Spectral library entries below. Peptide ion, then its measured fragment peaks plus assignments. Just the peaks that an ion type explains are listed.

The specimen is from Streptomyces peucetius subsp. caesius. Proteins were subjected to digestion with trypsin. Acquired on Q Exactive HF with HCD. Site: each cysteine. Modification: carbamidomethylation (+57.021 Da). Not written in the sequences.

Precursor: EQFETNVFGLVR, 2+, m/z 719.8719
{102.055, 0.18} [a1] {120.081, 1.00} [Imm-F] {158.093, 0.07} [y1-NH3] {175.119, 0.40} [y1] {216.098, 0.08} [int. TN] {240.098, 0.57} [b2-H2O] {241.083, 0.12} [b2-NH3] {249.125, 0.12} [int. FE-CO]
{257.162, 0.07} [y2-NH3] {258.109, 0.29} [b2] {274.187, 0.08} [y2] {277.117, 0.26} [int. FE] {387.166, 0.17} [b3-H2O] {444.293, 0.32} [y4] {591.363, 0.62} [y5] {690.434, 0.23} [y6]
{804.478, 0.34} [y7] {888.499, 0.07} [y8-NH3] {905.520, 0.62} [y8] {1016.549, 0.06} [y9-H2O] {1034.559, 0.35} [y9] {1181.631, 0.59} [y10]
Match confidence: almost certain

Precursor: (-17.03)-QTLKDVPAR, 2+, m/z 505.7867
{70.066, 0.50} [Imm-P] {72.081, 0.59} [Imm-V] {74.061, 0.07} [Imm-T] {84.045, 0.13} [a1] {84.081, 0.71} [Imm-K-NH3] {86.097, 0.95} [Imm-L/I] {88.040, 0.08} [Imm-D] {101.071, 0.07} [Imm-Q]
{112.087, 0.11} [Imm-R-NH3] {141.102, 0.07} [int. PA-CO] {158.092, 0.11} [y1-NH3] {169.097, 0.09} [int. PA] {175.119, 0.65} [y1] {242.187, 0.14} [int. LK] {246.156, 0.07} [y2] {268.165, 0.14} [int. VPA]
{326.180, 0.14} [y3-NH3] {343.207, 0.86} [y3] {442.277, 0.72} [y4] {496.783, 0.17} [p-H2O++] {551.281, 0.08} [b5-H2O] {557.305, 1.00} [y5] {569.293, 0.31} [b5] {668.365, 0.10} [b6]
{685.401, 0.18} [y6]
Match confidence: almost certain

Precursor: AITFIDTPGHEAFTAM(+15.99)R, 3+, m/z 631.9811
{157.134, 1.00} [a2] {158.093, 0.11} [y1-NH3] {175.120, 0.56} [y1] {185.129, 0.39} [b2] {268.165, 0.24} [b3-H2O] {286.175, 0.12} [b3] {534.764, 0.17} [y10-CH4SO++] {566.764, 0.16} [y10++]
{567.264, 0.17} [y10++ iso1] {712.341, 0.14} [y6] {731.345, 0.11} [y13++] {859.462, 0.15} [b8] {916.490, 0.39} [b9] {1068.518, 0.40} [y10-CH4SO] {1132.514, 0.15} [y10]
Match confidence: almost certain